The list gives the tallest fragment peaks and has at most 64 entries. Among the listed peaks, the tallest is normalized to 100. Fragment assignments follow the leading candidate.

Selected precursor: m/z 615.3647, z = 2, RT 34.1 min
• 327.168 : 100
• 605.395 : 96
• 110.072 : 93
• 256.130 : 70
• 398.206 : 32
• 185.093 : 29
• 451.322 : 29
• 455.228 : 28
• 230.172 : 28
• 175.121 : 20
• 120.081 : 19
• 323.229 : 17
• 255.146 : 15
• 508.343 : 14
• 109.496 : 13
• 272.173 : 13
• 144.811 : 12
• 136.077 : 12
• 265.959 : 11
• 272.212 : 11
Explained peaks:
m/z 451.32: y1
m/z 508.34: y2
m/z 605.40: y3
m/z 185.09: b2
m/z 256.13: b3
m/z 327.17: b4
m/z 398.21: b5
m/z 455.23: b6
Candidate sequences:
- [Acetyl]-AAAAAGGLPGK[TMTpro] (secure)
PTMs: acetylation on the N-terminus and a TMTpro tag on K11; Molecular formula: C48[13C]7H93N13[15N]2O16; Calculated mass: 1228.7100 Da; Explained intensity: 60%; Bonds covered: 8 of 10; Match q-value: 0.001; Protein match: mRNA-decapping enzyme 1B (Dcp1b, Q3U564); Precursor neutral mass: 1228.715 Da

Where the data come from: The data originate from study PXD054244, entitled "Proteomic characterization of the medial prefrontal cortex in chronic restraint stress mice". The origin of the sample is Mus musculus. Cleavage enzyme: trypsin. Which instrument? Orbitrap Fusion Lumos.